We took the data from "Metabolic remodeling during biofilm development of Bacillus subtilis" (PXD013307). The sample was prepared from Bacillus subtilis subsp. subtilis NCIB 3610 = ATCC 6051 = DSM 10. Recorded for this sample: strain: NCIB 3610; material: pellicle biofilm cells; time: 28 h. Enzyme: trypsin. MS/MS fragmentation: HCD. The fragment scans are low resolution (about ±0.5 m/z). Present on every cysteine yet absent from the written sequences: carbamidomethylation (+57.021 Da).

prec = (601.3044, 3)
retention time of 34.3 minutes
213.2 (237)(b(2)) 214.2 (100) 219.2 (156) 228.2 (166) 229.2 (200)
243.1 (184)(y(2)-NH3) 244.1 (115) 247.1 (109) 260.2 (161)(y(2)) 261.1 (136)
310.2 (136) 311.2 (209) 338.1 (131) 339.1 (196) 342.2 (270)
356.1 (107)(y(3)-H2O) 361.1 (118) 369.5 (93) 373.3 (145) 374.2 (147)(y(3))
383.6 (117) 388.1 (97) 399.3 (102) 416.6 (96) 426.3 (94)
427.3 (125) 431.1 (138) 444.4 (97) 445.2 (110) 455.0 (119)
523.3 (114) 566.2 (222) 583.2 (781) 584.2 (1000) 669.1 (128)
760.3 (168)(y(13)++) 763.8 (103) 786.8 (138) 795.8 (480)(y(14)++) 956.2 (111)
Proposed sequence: VIASSDLDEHTIM[Oxidation]NLK
Match confidence: 0.90
PTMs: oxidation on M13; Molecular formula: C76H128N20O28S; Monoisotopic mass: 1800.8928 Da; Precursor error: -0.8 ppm; Explained intensity: 20%; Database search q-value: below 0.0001; Protein: Nicotinate phosphoribosyltransferase (pncB, O32090); Position in protein: 290-305; Protein's organism: Bacillus subtilis; Order not shown by the fragments: V1-I2, S4-M13, L15-K16